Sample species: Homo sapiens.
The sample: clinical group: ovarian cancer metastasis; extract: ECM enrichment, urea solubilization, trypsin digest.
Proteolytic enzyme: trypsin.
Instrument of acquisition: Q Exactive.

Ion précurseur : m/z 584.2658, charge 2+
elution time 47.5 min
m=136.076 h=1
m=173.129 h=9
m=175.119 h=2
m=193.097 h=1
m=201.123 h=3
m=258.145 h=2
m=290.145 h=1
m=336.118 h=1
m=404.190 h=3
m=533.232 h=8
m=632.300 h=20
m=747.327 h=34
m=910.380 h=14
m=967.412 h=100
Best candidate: SLGYDVENDR, 99%
Modifications: none
Chemical formula: C48H74N14O20
Calculated mass: 1166.5204 Da
Precursor mass error: -2.9 ppm
Cleavages seen: 8 of 9
From protein: Alpha-actinin-4 (ACTN4, O43707)
Precursor neutral mass: 1166.517 Da
Cleavage: one end was not made by the enzyme
Stretches of unproven order: S1-L2
Assigned peaks:
m=136.076 h=1 <Imm-Y>
m=173.129 h=9 <a_2>
m=175.119 h=2 <y_1>
m=193.097 h=1 <none>
m=201.123 h=3 <b_2>
m=258.145 h=2 <b_3>
m=290.145 h=1 <y_2>
m=336.118 h=1 <int. GYD>
m=404.190 h=3 <y_3>
m=533.232 h=8 <y_4>
m=632.300 h=20 <y_5>
m=747.327 h=34 <y_6>
m=910.380 h=14 <none>
m=967.412 h=100 <y_8>